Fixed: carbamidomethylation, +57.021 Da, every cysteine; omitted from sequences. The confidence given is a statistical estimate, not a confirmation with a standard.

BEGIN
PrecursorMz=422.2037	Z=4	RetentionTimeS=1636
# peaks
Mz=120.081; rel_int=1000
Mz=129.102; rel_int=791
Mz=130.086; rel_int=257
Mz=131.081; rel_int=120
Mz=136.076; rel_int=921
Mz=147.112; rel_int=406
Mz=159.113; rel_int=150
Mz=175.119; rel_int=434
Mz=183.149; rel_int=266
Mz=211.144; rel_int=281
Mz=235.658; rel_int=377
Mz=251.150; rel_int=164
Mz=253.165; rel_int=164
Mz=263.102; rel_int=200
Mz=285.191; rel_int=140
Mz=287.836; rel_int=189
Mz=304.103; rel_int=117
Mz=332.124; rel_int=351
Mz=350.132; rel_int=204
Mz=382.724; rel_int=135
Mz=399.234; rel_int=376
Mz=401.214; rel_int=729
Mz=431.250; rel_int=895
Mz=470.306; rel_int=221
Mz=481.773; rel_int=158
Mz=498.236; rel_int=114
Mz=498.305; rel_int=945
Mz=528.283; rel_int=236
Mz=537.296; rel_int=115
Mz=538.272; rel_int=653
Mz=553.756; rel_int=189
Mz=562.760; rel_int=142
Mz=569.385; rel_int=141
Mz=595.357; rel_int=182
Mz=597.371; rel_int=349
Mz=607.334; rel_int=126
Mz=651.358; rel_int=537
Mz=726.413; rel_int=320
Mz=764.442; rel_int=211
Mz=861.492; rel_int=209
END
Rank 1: FDSVLEDCLHHSVK
Confidence in the match: highly likely, 90%
PTMs: only the fixed ones
Molecular formula: C73H112N20O24S
Bond coverage: 6 of 13
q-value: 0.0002
From protein: PROP1-like PPR domain-containing protein (PMEA_00026803, A0AAU9XN12)
Annotation: [(147.112, "y_1"), (607.334, "y_5"), (498.236, "y_8++"), (562.760, "y_9++"), (263.102, "b_2"), (350.132, "b_3"), (129.102, "y_1-H2O"), (130.086, "y_1-NH3"), (553.756, "y_9-H2O++"), (332.124, "b_3-H2O"), (120.081, "immonium F")]
Further peaks fit a co-eluting peptide: LREVVETPLLHPER/4 at m/z 422.74, with y_1 175.119, b_3 399.234, y_3 401.214, b_4 498.305, y_4 538.272, b_5 597.371, y_5 651.358, b_6 726.413, y_6 764.442, y_7 861.492

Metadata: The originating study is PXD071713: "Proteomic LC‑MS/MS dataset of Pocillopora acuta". Species sampled: Pocillopora acuta. Sample conditions: material: whole larvae (pool of 10); time: stage 4 settler. The sample was digested using trypsin. MS2 spectra: HCD, acquired on Q Exactive HF.